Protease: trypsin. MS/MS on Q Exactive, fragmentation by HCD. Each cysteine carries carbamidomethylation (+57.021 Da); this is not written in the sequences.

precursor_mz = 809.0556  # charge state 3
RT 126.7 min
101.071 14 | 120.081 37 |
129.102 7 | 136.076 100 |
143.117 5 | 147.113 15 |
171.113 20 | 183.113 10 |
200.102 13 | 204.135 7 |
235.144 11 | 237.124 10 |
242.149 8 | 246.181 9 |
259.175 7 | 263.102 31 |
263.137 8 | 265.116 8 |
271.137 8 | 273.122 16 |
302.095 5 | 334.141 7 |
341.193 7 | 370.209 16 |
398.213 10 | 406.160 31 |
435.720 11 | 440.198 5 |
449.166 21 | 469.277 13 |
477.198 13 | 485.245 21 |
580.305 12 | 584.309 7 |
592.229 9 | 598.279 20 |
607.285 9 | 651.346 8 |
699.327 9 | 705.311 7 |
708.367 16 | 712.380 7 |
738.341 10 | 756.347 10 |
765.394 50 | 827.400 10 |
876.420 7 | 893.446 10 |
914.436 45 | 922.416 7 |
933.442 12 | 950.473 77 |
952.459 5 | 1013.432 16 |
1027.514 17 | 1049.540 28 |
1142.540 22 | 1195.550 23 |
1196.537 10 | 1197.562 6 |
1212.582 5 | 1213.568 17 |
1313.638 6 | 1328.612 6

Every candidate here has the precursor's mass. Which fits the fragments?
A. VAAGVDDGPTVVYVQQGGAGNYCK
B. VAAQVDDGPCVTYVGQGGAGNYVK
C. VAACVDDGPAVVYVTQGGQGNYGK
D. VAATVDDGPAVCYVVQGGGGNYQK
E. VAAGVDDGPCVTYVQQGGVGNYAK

Answer: B
Per candidate, the matched b and y ions number 3 for A, 20 for B, 4 for C, 3 for D and 7 for E.

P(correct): 99%
Annotation: 136.076 immonium Y | 950.473 y10 | 765.394 y8 | 1049.540 y11 | 1195.550 b12-H2O | 171.113 b2 | 1213.568 b12 | 708.367 y7 | 370.209 b4 | 1013.432 b10 | 147.113 y1 | 101.071 immonium Q | 469.277 b5 | 200.102 int AQ | 580.305 y5 | 933.442 y10-NH3 | 235.144 int YV-CO | 893.446 y9 | 738.341 b8-H2O | 1196.537 b12-NH3 | 237.124 int TY-CO | 756.347 b8 | 699.327 b7 | 246.181 y2 | 271.137 int AAQ | 242.149 b3 | 651.346 y6 | 265.116 int TY | 263.137 int YV | 876.420 y9-NH3 | 129.102 y1-H2O | 584.309 b6 | 1313.638 y13 | 143.117 a2 | 1212.582 y12